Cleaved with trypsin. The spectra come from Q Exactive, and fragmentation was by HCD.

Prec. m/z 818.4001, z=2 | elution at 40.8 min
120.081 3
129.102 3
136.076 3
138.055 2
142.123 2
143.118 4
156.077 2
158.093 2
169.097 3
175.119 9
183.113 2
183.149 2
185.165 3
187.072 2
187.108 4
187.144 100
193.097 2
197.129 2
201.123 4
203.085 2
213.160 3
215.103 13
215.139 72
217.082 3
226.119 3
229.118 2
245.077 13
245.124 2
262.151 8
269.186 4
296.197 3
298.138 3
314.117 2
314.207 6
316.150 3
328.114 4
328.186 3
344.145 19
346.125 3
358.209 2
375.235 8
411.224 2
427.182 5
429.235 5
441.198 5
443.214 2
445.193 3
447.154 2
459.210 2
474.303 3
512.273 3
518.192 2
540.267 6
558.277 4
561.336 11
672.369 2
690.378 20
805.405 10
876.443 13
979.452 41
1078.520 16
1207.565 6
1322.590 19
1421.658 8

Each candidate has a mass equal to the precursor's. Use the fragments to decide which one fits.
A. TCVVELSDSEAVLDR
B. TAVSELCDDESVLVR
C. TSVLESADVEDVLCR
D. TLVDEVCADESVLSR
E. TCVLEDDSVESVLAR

Answer: D

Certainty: very high, 99%
Marked peaks: 187.14 a2, 215.14 b2, 979.45 y9, 690.38 y6, 344.15 int. VDE, 1322.59 y12, 1078.52 y10, 245.08 int. DE, 215.10 int. VD, 876.44 y8, 561.34 y5, 805.41 y7, 175.12 y1, 1421.66 y13, 262.15 y2, 375.24 y3, 1207.57 y11, 540.27 b5-H2O, 314.21 b3, 429.24 b4, 187.11 int. SV, 201.12 int. LS, 558.28 b5, 474.30 y4, 296.20 b3-H2O, 217.08 int. ES, 213.16 int. LV, 328.19 int. LVD, 169.10 int. SV-H2O, 316.15 int. ESV, 185.17 int. LV-CO, 298.14 int. ESV-H2O, 229.12 int. EV, 197.13 b2-H2O, 672.37 y6-H2O, 411.22 b4-H2O, 183.11 int. LS-H2O, 245.12 y2-NH3, 443.21 int. VDEV, 203.09 int. VC, 358.21 y3-NH3, 158.09 y1-NH3, 447.15 int. DEVC, 187.07 int. AD